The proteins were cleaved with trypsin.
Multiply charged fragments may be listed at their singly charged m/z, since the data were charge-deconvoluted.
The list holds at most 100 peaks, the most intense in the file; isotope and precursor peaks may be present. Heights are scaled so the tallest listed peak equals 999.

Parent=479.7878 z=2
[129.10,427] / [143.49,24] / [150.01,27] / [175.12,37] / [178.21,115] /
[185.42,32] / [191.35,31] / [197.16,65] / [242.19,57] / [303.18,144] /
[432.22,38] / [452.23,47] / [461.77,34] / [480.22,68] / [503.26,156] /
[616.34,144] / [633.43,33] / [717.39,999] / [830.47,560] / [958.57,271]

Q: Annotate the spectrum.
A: 717.39 y_6, 830.47 y_7, 958.57 precursor, 503.26 y_4, 616.34 y_5, 303.18 y_2, 242.19 b_2, 432.22 y_3, 175.12 y_1

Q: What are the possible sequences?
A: {"KLTIAEQR": "99%"}

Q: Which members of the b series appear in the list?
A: b2.

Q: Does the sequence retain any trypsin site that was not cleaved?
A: 1 found, after K1.

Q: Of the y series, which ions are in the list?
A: y1, y2, y3, y4, y5, y6 and y7.